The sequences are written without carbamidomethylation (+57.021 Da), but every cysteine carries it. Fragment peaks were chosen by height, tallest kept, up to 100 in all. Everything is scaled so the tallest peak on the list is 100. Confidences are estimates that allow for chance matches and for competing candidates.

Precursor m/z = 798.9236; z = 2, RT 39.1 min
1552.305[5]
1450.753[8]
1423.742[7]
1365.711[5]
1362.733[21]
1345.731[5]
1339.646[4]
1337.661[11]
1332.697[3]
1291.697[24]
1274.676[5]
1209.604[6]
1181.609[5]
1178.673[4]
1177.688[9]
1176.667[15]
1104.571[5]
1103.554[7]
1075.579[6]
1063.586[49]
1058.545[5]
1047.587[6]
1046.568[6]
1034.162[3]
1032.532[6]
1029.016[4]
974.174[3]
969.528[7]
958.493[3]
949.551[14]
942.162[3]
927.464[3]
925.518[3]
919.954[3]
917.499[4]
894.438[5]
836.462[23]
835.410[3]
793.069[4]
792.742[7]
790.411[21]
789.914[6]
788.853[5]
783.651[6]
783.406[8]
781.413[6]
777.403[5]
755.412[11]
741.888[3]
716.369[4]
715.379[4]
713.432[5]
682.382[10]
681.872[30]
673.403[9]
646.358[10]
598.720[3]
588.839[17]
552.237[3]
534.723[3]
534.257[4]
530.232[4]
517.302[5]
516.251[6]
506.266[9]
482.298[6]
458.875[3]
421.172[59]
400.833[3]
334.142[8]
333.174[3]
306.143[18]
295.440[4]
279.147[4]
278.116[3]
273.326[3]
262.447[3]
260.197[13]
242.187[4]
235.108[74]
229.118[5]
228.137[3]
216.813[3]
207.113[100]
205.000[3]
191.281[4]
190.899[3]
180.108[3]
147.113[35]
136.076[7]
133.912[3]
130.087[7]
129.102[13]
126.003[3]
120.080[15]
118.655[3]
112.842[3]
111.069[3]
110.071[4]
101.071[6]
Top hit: SFADINLYREQIK, 99%
PTMs: none | Elemental formula: C72H113N19O22 | Theoretical neutral mass: 1595.8308 Da | Precursor mass error: +1.2 ppm | Bonds covered: 12 of 12 | Species: Homo sapiens | Precursor neutral mass: 1595.833 Da | Order taken from the database: none
Peak assignments: 147.11 y1, 260.20 y2, 517.30 y4, 673.40 y5, 836.46 y6, 949.55 y7, 1063.59 y8, 1176.67 y9, 588.84 y9^2, 1291.70 y10, 646.36 y10^2, 1362.73 y11, 681.87 y11^2, 755.41 y12^2, 235.11 b2, 306.14 b3, 421.17 b4, 534.26 b5, 1209.60 b10, 1337.66 b11, 1450.75 b12, 129.10 y1-18, 130.09 y1-17, 242.19 y2-18, 1046.57 y8-17, 1274.68 y10-17, 1345.73 y11-17, 516.25 b5-18, 207.11 a2, 789.91 precursor-18^2, 790.41 precursor-17^2, 228.14 internal IN, 229.12 internal DI, 334.14 internal FAD, 101.07 imm(Q), 120.08 imm(F), 136.08 imm(Y)

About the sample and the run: The material is from Homo sapiens. Proteins were proteolysed with trypsin. Fragmentation mode: HCD.